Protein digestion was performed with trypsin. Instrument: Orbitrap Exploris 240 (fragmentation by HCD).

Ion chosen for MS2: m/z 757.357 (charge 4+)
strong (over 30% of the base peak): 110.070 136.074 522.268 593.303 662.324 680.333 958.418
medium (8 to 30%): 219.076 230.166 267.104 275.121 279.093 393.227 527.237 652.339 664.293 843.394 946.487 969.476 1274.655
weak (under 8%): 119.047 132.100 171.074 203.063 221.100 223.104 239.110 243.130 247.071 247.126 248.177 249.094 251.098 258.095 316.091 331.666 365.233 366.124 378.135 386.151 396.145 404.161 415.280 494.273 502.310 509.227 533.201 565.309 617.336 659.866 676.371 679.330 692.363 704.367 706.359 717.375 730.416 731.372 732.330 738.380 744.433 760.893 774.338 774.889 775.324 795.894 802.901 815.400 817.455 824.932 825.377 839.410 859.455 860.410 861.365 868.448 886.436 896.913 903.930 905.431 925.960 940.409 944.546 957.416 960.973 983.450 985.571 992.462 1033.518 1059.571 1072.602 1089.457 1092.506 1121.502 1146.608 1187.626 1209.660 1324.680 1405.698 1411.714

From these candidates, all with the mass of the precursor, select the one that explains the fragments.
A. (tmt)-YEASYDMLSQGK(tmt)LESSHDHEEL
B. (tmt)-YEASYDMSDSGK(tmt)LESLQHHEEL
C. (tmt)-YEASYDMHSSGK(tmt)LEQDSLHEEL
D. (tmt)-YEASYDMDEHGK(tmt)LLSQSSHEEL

Best fit: B
How many b and y ions match? 11 for A, 19 for B, 11 for C and 13 for D.

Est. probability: 99%
Fragment annotation: immonium H at 110.07, y1 at 132.10, immonium Y at 136.07, internal SD at 203.06, internal MS at 219.08, internal SY-CO at 223.10, intact tag at 230.17, internal HE-CO at 239.11, y2-H2O at 243.13, internal DM at 247.07, internal HH-CO at 247.13, internal HE-H2O at 249.09, internal SY at 251.10, internal HE at 267.10, internal HH at 275.12, internal YD at 279.09, a1 at 365.23, internal SYD at 366.12, internal HEE-H2O at 378.14, internal HHE-H2O at 386.15, b1 at 393.23, internal HEE at 396.15, internal HHE at 404.16, internal GK(tmt) at 415.28, a2 at 494.27, internal SGK(tmt) at 502.31, y4-H2O at 509.23, b2 at 522.27, y4 at 527.24, internal HHEE at 533.20, a3 at 565.31, b3 at 593.30, internal DSGK(tmt) at 617.34, a4 at 652.34, b4-H2O at 662.32, y5 at 664.29, b4 at 680.33, y6-H2O at 774.34, y6-NH3 at 775.32, a5 at 815.40, y12++ at 824.93, b5-H2O at 825.38, b5 at 843.39, y13++ at 868.45, b12++ at 896.91, y7 at 905.43, y14++ at 925.96, b6-H2O at 940.41, b6 at 958.42, y15++ at 969.48, y8 at 992.46, b7 at 1089.46, y17++ at 1092.51, y9 at 1121.50